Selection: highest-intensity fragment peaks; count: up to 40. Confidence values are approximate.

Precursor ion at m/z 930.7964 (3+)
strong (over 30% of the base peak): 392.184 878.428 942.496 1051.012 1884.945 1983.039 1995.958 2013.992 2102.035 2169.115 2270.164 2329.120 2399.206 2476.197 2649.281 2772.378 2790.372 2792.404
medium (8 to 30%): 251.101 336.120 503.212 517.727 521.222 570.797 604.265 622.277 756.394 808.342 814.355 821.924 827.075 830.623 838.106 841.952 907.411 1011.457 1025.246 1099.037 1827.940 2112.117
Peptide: YDLETGEVTTAVSGLGGSVRPTPSPDGK 90%
Formula: C119H192N32O45; Calculated monoisotopic mass: 2789.3719 Da; Mass error: -1.6 ppm; Share of listed intensity explained: 44%; Backbone bonds with an ion: 9 of 27; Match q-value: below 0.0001
What each peak is: {"y11++": 570.797, "y16++": 756.394, "y20++": 942.496, "y21": 1983.039, "y22": 2112.117, "y23": 2169.115, "y24": 2270.164, "y25": 2399.206, "y26+++": 838.106, "b3": 392.184, "b4": 521.222, "b5": 622.277, "b7": 808.342, "b8": 907.411, "b4-H2O": 503.212, "b5-H2O": 604.265, "a2": 251.101, "precursor": 2790.372}

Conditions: The sample was sourced from Caulobacter vibrioides NA1000. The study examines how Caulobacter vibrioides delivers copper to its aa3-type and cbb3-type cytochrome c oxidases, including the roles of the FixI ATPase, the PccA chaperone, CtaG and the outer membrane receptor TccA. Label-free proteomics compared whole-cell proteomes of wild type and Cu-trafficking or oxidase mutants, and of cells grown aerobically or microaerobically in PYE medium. The peptides come from proteins digested with trypsin. Analysis was carried out on timsTOF Pro.